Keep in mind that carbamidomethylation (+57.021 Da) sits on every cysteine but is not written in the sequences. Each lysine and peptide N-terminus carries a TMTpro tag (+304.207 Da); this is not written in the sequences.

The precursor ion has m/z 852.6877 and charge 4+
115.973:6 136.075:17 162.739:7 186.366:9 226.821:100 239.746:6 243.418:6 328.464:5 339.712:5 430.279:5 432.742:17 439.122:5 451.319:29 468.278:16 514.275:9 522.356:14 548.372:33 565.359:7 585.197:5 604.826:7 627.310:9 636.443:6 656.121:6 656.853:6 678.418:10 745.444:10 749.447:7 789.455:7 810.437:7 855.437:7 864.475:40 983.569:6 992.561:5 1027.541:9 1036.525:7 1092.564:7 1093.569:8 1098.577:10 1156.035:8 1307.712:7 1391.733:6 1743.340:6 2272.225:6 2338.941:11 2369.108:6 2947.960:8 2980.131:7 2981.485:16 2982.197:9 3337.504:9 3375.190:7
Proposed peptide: YPLADYALTPDMAIVDANLVM(ox)DM(ox)PK
Estimated confidence: 60%
Lower-ranked matches: YPLADYALTPDM(ox)AIVDANLVMDM(ox)PK (confidence 25%)
Observed mass: 3406.722 Da
Matched peaks for the first candidate: imm. Y (136.075), y1 (451.319), b1 (468.278), y2 (548.372), b3 (678.418), b4 (749.447), y4 (810.437), b5 (864.475), b6 (1027.541), b7 (1098.577)

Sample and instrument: Proteolysis was carried out with trypsin. What were the spectra measured on? Orbitrap Fusion Lumos.